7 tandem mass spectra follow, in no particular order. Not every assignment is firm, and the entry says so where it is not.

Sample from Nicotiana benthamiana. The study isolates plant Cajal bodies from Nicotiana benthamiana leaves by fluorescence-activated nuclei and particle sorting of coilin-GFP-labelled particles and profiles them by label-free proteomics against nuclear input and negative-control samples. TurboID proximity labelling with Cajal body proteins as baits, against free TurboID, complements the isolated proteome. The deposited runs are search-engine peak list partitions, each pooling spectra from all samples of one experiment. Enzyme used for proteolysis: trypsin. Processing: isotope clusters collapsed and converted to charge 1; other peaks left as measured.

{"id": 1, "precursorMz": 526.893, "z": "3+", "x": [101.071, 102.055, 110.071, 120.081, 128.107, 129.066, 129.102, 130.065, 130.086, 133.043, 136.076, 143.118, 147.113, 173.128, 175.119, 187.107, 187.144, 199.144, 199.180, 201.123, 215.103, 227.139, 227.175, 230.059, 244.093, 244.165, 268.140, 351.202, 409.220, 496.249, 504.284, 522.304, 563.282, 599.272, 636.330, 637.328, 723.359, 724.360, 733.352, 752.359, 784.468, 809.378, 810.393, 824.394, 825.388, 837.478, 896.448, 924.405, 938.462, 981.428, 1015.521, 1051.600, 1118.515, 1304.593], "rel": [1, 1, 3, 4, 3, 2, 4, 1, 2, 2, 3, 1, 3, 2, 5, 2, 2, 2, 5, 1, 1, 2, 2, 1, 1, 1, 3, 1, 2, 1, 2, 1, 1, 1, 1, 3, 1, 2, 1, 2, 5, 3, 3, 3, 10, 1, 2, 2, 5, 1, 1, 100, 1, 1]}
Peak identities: y1 = 147.113, y3 = 351.202, y5 = 563.282, y10 = 1118.515, y11 = 1304.593, y1-H2O = 129.102, y1-NH3 = 130.086, y7-H2O = 733.352, a1 = 133.043, imm. E = 102.055, imm. H = 110.071, imm. F = 120.081
Candidates, best first:
#1 C[+57.0215]NWTEHTSPDGFK (0.90)
Share of listed intensity explained: 12%
Cleavages seen: 5 of 12

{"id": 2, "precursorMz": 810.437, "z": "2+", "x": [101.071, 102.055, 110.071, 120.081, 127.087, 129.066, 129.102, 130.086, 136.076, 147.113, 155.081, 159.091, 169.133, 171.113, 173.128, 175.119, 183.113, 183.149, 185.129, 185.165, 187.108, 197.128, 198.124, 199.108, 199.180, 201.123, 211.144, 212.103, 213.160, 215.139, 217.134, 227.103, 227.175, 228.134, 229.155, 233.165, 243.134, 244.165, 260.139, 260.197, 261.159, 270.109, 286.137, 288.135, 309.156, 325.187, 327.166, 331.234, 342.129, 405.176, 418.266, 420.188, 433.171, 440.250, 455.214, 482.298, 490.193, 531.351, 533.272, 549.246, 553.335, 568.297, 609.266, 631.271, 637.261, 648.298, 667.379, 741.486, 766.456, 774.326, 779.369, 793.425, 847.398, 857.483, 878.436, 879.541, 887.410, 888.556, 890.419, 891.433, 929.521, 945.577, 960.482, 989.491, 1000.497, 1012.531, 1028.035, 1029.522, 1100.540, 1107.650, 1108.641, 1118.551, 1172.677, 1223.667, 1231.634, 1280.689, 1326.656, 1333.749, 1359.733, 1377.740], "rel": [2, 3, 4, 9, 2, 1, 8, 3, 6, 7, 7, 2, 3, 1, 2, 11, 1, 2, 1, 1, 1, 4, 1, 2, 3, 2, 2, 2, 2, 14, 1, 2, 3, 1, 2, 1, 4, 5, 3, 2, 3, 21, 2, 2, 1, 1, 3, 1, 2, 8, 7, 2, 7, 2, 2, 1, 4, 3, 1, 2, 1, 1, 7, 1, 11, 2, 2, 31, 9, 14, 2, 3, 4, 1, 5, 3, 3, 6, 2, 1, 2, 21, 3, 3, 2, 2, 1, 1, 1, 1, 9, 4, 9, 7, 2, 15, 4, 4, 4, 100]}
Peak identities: y1 = 147.113, y2 = 260.197, y3 = 331.234, y4 = 418.266, y5 = 531.351, y7 = 741.486, y8 = 888.556, y9 = 945.577, y10 = 1108.641, y11 = 1223.667, y12 = 1280.689, y13 = 1377.740, b2 = 243.134, y1-H2O = 129.102, y1-NH3 = 130.086, y13-H2O = 1359.733, a1 = 102.055, a2 = 215.139, PG-CO internal = 127.087, PG internal = 155.081, IS-CO internal = 173.128, IS-H2O internal = 183.113, IP-CO internal = 183.149, AI internal = 185.129, II-CO internal = 199.180, IS internal = 201.123, IP internal = 211.144, II internal = 227.175, PGD internal = 270.109, PGDY internal = 433.171, PIISA internal = 482.298, PGDYG internal = 490.193, PGDYGF internal = 637.261, imm. F = 120.081, imm. Y = 136.076
Candidates, best first:
#1 EIPGDYGFPIISAIK (0.99)
Share of listed intensity explained: 64%
Cleavages seen: 12 of 14

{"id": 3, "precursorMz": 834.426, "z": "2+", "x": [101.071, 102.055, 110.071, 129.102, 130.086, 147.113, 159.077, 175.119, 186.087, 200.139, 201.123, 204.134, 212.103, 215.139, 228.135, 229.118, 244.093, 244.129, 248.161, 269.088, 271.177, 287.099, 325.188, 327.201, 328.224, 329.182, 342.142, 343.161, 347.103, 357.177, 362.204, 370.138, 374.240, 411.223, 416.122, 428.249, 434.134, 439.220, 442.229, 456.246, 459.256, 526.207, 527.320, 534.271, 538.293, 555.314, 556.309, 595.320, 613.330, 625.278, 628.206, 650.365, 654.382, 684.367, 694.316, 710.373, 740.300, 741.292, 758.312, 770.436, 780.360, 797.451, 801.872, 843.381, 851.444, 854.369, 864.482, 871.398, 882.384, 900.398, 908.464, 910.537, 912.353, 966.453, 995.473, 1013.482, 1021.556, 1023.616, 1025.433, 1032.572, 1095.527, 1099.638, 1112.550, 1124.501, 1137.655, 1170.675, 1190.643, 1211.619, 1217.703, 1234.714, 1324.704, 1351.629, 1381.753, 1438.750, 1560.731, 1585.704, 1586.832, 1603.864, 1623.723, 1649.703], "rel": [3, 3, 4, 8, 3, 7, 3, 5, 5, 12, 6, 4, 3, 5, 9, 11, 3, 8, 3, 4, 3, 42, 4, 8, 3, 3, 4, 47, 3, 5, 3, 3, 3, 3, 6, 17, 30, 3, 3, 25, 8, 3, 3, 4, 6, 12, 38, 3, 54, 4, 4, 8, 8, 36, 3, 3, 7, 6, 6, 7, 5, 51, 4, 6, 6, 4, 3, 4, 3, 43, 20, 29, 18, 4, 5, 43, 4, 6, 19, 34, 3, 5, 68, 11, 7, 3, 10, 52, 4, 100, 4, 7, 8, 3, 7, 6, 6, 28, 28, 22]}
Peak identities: y1 = 147.113, y2 = 204.134, y4 = 362.204, y5 = 459.256, y6 = 556.309, y7 = 613.330, y8 = 684.367, y9 = 797.451, y10 = 910.537, y11 = 1023.616, y12 = 1137.655, y13 = 1234.714, y14 = 1381.753, b3 = 287.099, b4 = 434.134, b7 = 758.312, b8 = 871.398, b11 = 1112.550, y1-H2O = 129.102, y1-NH3 = 130.086, y5-NH3 = 442.229, y6-H2O = 538.293, y7-H2O = 595.320, b3-H2O = 269.088, b4-CH4SO = 370.138, b4-H2O = 416.122, b6-NH3 = 628.206, b7-CH4SO = 694.316, b7-H2O = 740.300, b7-NH3 = 741.292, b8-NH3 = 854.369, GT internal = 159.077, NL-CO internal = 200.139, PN internal = 212.103, NL internal = 228.135, PNL internal = 325.188
Candidates, best first:
#1 DGNM[+15.9949]PNLILAGPPGTGK (0.99)
Share of listed intensity explained: 48%
Cleavages seen: 13 of 16

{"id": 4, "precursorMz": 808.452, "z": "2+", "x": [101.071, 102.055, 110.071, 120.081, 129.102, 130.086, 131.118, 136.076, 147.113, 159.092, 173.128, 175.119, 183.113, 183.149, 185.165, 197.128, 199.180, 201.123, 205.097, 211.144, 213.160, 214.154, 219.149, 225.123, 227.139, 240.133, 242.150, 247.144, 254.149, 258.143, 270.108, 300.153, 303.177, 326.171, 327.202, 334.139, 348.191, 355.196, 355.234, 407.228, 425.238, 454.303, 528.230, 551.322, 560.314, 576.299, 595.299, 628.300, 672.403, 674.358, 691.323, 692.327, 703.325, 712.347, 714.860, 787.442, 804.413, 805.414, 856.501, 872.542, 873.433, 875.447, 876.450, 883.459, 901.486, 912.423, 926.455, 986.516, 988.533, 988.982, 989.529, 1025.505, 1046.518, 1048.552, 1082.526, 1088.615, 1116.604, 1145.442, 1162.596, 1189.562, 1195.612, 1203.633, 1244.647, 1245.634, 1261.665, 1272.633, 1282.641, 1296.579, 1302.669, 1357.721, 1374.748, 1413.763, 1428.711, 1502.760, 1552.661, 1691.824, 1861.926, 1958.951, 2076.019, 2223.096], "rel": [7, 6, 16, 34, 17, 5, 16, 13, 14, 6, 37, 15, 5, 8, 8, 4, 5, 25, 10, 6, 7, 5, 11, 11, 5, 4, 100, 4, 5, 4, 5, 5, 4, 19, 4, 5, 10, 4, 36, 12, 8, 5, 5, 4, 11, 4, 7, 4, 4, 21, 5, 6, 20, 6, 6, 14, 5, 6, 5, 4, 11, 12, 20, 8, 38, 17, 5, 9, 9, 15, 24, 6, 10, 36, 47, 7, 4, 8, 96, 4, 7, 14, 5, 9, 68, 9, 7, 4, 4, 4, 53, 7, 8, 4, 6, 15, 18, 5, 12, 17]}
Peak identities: y1 = 175.119, y2 = 303.177, y5 = 560.314, y6 = 674.358, y7 = 787.442, y8 = 901.486, y9 = 1048.552, y10 = 1162.596, y11 = 1261.665, y12 = 1374.748, b2 = 242.150, b3 = 355.234, b4 = 454.303, y11-NH3 = 1244.647, y12-NH3 = 1357.721, b2-NH3 = 225.123, b5-NH3 = 551.322, a2 = 214.154, SL-CO internal = 173.128, SL-H2O internal = 183.113, IV-CO internal = 185.165, SL internal = 201.123, IV internal = 213.160, GSL-H2O internal = 240.133, GSL internal = 258.143, IVN internal = 327.202, imm. Q = 101.071, imm. F = 120.081
Candidates, best first:
#1 LQIVNFNLNGSLQR (0.99)
Share of listed intensity explained: 50%
Cleavages seen: 10 of 13

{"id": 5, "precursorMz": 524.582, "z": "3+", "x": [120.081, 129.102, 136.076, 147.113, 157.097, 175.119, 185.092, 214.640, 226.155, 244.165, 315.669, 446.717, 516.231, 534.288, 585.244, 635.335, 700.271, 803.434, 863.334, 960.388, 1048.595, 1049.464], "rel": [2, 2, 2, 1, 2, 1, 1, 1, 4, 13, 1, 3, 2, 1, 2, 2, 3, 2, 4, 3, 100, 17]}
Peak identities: y1 = 147.113, y6 = 534.288, y7 = 635.335, y1-H2O = 129.102, imm. F = 120.081
Candidates, best first:
#1 SRNESESFTSGVGSK (0.60)

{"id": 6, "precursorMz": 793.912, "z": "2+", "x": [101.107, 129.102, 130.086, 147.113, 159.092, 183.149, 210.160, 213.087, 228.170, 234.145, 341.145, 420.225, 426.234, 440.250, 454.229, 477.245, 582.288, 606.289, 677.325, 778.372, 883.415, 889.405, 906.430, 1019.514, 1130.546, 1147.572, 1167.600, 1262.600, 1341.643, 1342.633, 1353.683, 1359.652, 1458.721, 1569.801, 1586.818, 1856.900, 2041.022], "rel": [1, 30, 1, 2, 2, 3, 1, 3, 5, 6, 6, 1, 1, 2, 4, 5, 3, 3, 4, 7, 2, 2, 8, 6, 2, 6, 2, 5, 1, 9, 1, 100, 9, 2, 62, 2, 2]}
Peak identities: y1 = 147.113, y2 = 234.145, y3 = 420.225, y4 = 477.245, y5 = 606.289, y6 = 677.325, y7 = 778.372, y8 = 906.430, y9 = 1019.514, y10 = 1147.572, y11 = 1262.600, y12 = 1359.652, y13 = 1458.721, b2 = 228.170, b4 = 440.250, b11 = 1167.600, b12 = 1353.683, y1-H2O = 129.102, y1-NH3 = 130.086, y8-NH3 = 889.405, y10-NH3 = 1130.546, y12-H2O = 1341.643, y12-NH3 = 1342.633, b2-H2O = 210.160, a1 = 101.107, parent = 1586.818, PD internal = 213.087, PDQ internal = 341.145, PDQL internal = 454.229, PDQLQ internal = 582.288, imm. W = 159.092
Candidates, best first:
#1 KVPDQLQTAEGWSK (0.99)
Share of listed intensity explained: 96%
Cleavages seen: 13 of 13

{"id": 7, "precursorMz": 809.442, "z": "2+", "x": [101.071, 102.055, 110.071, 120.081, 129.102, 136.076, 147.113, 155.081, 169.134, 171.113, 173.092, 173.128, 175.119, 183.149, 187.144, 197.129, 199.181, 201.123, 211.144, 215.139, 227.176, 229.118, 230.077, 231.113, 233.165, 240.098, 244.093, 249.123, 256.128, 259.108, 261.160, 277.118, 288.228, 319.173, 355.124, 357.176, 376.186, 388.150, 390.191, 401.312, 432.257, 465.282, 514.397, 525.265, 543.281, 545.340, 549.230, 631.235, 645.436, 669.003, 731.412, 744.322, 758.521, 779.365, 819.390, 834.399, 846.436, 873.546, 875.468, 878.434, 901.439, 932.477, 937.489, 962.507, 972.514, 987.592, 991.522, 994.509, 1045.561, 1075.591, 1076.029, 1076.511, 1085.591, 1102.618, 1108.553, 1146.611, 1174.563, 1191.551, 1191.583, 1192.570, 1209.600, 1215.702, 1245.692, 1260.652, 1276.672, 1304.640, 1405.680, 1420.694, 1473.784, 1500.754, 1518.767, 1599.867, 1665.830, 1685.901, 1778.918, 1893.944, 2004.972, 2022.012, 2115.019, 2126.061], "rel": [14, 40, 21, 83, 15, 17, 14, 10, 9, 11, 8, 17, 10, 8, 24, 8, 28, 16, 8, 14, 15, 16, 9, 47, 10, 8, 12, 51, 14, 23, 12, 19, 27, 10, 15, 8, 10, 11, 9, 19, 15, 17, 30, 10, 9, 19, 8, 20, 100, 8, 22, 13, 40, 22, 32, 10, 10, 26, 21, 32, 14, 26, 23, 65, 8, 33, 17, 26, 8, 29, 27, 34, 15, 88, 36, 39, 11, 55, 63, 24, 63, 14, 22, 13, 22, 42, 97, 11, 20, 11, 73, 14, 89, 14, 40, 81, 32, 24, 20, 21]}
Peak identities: y1 = 175.119, y3 = 319.173, y8 = 819.390, y9 = 932.477, y10 = 1045.561, y11 = 1146.611, y12 = 1245.692, b2 = 173.092, b2-H2O = 155.081, b3-H2O = 256.128, imm. E = 102.055
Candidates, best first:
#1 TATVVTLISELGNSGR (0.90)
Share of listed intensity explained: 9%
Cleavages seen: 8 of 15
Looks chimeric with: IGSNGLLSGSWLLSGR [z=2] - b2 = 171.113, y4 = 432.257, y5 = 545.340, y8 = 875.468, y9 = 962.507, y10 = 1075.591